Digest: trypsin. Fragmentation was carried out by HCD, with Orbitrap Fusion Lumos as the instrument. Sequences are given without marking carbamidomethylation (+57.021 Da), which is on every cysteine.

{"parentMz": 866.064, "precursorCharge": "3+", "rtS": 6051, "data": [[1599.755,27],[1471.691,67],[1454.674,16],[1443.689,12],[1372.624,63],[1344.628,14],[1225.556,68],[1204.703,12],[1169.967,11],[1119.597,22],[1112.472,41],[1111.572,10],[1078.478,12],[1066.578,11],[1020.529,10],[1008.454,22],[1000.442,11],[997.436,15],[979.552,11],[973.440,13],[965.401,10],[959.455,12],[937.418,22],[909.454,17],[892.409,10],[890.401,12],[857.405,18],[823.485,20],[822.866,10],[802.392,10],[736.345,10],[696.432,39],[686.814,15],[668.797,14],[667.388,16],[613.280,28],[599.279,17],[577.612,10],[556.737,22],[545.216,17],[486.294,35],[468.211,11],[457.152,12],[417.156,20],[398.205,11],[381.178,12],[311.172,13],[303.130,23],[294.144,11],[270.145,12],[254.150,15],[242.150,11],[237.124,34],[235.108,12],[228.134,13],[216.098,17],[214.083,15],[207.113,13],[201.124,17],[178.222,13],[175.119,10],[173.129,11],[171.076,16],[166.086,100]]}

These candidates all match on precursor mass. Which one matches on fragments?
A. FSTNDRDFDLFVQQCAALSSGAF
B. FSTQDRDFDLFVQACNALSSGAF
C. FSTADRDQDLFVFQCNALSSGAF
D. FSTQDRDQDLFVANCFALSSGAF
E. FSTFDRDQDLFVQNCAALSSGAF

Candidate E. The b and y ions that match come to 9 for A, 17 for B, 7 for C, 7 for D and 19 for E.

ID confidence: 0.99
Ions assigned: 166.09 -> y1, 237.12 -> y2, 294.14 -> y3, 381.18 -> y4, 468.21 -> y5, 235.11 -> b2, 997.44 -> b8, 1112.47 -> b9, 556.74 -> b9 2+, 1225.56 -> b10, 613.28 -> b10 2+, 1372.62 -> b11, 686.81 -> b11 2+, 1471.69 -> b12, 736.35 -> b12 2+, 1599.76 -> b13, 857.41 -> b14 2+, 937.42 -> b15 2+, 1008.45 -> b17 2+, 1454.67 -> b12-NH3, 207.11 -> a2, 1344.63 -> a11, 1443.69 -> a12, 173.13 -> internal LS-CO, 201.12 -> internal LS, 216.10 -> internal SGA, 228.13 -> internal VQ, 303.13 -> internal SSGA, 417.16 -> internal NCAA